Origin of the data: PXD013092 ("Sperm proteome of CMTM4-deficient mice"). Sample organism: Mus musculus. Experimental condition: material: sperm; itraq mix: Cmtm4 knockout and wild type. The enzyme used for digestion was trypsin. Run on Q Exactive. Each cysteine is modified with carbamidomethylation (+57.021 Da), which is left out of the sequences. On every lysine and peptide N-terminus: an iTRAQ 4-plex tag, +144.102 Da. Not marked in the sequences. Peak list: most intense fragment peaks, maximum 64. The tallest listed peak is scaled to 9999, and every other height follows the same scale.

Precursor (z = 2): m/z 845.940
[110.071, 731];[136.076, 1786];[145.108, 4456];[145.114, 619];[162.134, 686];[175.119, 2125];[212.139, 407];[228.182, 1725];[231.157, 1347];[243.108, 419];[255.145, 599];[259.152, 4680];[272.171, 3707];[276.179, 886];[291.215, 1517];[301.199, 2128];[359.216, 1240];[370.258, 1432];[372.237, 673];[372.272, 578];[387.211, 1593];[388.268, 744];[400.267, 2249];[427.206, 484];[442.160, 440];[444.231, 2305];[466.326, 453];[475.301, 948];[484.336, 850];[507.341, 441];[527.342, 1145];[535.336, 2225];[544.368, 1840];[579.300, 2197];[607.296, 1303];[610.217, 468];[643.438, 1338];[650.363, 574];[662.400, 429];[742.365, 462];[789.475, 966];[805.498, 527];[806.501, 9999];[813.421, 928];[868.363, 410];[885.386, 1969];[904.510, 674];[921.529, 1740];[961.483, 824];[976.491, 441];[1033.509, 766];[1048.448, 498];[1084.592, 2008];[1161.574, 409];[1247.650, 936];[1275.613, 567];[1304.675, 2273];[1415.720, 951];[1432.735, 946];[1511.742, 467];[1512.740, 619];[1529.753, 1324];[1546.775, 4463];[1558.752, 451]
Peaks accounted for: 806.50 = y5, 259.15 = b1, 145.11 = cleaved tag, 272.17 = y2, 444.23 = b3, 1304.68 = y9, 535.34 = internal-YVK, 579.30 = a4, 175.12 = y1, 1084.59 = y7, 885.39 = b6, 544.37 = y3, 136.08 = immonium Y, 921.53 = y6, 387.21 = b2, 370.26 = internal-KP, 231.16 = a1, 643.44 = y4, 607.30 = b4, 359.22 = a2, 527.34 = y3-17, 789.48 = y5-17, 1415.72 = y10-17, 1432.74 = y10, 1247.65 = y8, 255.15 = y2-17, 372.27 = internal-VK, 650.36 = internal-DYVK, 1048.45 = b7, 427.21 = b3-17, 442.16 = internal-YYD, 868.36 = b6-17
ID: NQGYYDYVKPR, very strong
PTMs: only the fixed ones; Molecular formula: C72[13C]6H115N19[15N]2O21; Calculated monoisotopic mass: 1689.8718 Da; Bonds covered: 10 of 10; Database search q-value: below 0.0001; Protein: 2-oxoglutarate dehydrogenase complex component E1 (Ogdh, Q60597); Protein positions: 962-972; Species: Mus musculus; Stretches of unproven order: none